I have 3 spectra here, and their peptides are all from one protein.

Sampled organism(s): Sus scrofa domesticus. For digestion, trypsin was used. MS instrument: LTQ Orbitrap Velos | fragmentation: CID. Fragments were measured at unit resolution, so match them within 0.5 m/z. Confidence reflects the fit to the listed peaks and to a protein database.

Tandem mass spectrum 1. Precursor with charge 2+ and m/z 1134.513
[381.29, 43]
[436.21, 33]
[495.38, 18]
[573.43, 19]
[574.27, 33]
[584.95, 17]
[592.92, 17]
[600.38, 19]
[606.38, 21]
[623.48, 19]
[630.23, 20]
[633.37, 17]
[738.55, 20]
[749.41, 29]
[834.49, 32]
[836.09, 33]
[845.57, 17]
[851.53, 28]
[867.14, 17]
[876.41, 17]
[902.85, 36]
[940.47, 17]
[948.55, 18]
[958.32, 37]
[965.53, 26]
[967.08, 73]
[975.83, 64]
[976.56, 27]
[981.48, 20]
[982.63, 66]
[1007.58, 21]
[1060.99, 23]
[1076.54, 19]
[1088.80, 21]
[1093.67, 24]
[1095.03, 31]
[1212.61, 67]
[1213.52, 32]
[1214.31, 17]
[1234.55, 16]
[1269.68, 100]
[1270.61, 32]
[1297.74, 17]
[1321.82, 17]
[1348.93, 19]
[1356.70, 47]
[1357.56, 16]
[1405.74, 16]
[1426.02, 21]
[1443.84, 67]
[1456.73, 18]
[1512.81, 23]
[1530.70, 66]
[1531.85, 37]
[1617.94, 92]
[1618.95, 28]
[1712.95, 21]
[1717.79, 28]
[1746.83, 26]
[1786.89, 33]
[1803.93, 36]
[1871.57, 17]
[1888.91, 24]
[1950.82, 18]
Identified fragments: [(381.29, "y3 +FSK"), (495.38, "y4 +N"), (623.48, "y5 +K"), (851.53, "y7 +NN"), (982.63, "y8 +M"), (1212.61, "y10 +TE"), (1269.68, "y11 +G"), (1356.70, "y12 +S"), (1443.84, "y13 +S"), (1530.70, "y14 +S"), (1617.94, "y15 +S"), (1746.83, "y16 +E"), (1803.93, "y17 +G"), (902.85, "y17^2"), (1950.82, "y18 +F"), (975.83, "y18^2"), (1060.99, "y20^2 +AV"), (738.55, "b7"), (606.38, "y5-NH3"), (965.53, "y8-NH3"), (1093.67, "y9-H2O"), (1512.81, "y14-H2O"), (633.37, "b6-H2O"), (981.48, "b10-H2O"), (1213.52, "y10 iso1"), (1270.61, "y11 iso1"), (1357.56, "y12 iso1"), (1531.85, "y14 iso1"), (1618.95, "y15 iso1")]
Peptide matches: {"FAVFGESSSSGTEMNNKNFSK": "99%"}

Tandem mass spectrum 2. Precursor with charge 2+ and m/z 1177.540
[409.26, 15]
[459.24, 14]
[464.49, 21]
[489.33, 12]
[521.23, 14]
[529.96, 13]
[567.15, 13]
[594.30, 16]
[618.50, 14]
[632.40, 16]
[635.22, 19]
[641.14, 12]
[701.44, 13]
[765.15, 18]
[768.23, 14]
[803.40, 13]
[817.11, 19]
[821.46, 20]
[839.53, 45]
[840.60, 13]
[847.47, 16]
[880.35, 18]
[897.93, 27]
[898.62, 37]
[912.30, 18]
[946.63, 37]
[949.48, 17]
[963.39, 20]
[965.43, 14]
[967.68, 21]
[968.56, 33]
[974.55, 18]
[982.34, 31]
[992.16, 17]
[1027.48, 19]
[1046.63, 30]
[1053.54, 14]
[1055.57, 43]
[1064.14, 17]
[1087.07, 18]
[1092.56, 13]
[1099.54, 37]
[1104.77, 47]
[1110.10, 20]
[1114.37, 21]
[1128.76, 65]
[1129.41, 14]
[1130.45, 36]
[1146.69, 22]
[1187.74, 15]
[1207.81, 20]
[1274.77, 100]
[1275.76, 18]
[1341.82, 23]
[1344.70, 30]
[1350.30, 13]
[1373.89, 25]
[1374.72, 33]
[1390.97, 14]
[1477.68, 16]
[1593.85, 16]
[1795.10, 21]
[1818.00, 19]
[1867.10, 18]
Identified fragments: [(839.53, "y8"), (967.68, "y9 +K"), (1187.74, "y11 +GY"), (1274.77, "y12 +S"), (1373.89, "y13 +V"), (1593.85, "y15 +GY"), (1795.10, "y17 +NS"), (1055.57, "y20^2 +VTD"), (1104.77, "b21^2"), (821.46, "y8-H2O"), (946.63, "y18-H2O^2"), (1046.63, "y20-H2O^2"), (840.60, "y8 iso1"), (1275.76, "y12 iso1")]
Peptide matches: {"EDVTDNSGYVSGYKGAGTYDKK": "99%"}

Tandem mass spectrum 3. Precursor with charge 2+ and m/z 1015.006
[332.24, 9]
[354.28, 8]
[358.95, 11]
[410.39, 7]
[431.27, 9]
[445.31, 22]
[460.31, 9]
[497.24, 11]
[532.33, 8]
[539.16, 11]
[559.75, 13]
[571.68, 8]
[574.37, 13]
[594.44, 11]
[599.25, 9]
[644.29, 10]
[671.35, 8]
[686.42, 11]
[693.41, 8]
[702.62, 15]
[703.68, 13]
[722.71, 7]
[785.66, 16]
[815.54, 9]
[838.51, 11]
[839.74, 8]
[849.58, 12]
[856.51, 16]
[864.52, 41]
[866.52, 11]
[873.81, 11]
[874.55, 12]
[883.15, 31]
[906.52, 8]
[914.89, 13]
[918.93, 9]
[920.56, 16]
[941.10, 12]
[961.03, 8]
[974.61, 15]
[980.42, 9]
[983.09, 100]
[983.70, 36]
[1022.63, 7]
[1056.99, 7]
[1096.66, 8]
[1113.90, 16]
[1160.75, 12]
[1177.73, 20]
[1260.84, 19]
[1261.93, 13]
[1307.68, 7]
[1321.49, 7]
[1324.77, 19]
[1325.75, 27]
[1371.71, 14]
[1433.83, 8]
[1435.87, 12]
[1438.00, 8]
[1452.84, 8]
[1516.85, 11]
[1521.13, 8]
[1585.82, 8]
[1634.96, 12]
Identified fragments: [(332.24, "y3 +GQK"), (445.31, "y4 +L"), (574.37, "y5 +E"), (702.62, "y6 +K"), (849.58, "y7 +M[Oxidation]"), (920.56, "y8 +A"), (1177.73, "y10 +QE"), (1324.77, "y11 +F"), (1452.84, "y12 +Q"), (864.52, "y14^2 +FQ"), (1307.68, "y11-NH3"), (431.27, "b4-H2O")]
Peptide matches: {"TVTFQQFQEAM[Oxidation]KELGQK": "99%"}

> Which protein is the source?
Tubulin polymerization promoting protein family member 2 (TPPP2, A0A8D0QLY7).

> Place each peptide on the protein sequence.
FAVFGESSSSGTEMNNKNFSK (12-32), TVTFQQFQEAMKELGQK (64-80), EDVTDNSGYVSGYKGAGTYDKK (147-168).

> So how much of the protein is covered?
35%, that is 60 of 171 residues.